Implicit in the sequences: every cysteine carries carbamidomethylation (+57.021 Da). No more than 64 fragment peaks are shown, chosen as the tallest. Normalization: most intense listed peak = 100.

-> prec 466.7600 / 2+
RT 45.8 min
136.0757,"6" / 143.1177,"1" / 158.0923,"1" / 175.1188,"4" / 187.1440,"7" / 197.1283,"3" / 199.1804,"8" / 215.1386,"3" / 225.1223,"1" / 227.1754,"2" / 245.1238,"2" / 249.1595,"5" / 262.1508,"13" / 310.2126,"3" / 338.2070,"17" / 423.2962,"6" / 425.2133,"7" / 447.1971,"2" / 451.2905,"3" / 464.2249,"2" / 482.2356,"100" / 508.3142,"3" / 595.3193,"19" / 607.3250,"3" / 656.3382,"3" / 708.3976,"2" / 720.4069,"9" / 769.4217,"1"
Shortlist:
1. [Gln->pyro-Glu]-QILIGYSR (0.90)
Molecular formula: C43H69N11O12
Intensity explained: 86%
Bond coverage: 6 of 7
Protein: LLGL scribble cell polarity complex component 2 (LLGL2, Q6P1M3)
Residues: 203-210
Taxon: Homo sapiens
Measured neutral mass: 931.505 Da
Stretches of unproven order: Q1-I2
Peak assignments:
* 136.0757 = Y immonium
* 158.0923 = y1-17
* 175.1188 = y1
* 197.1283 = a2
* 199.1804 = internal-IL-28
* 225.1223 = b2
* 227.1754 = internal-IL
* 245.1238 = y2-17
* 262.1508 = y2
* 310.2126 = a3
* 338.2070 = b3
* 423.2962 = a4
* 425.2133 = y3
* 451.2905 = b4
* 464.2249 = y4-18
* 482.2356 = y4
* 508.3142 = b5
* 595.3193 = y5
* 708.3976 = y6

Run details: Taxonomy: Homo sapiens. The data were collected using HCD fragmentation.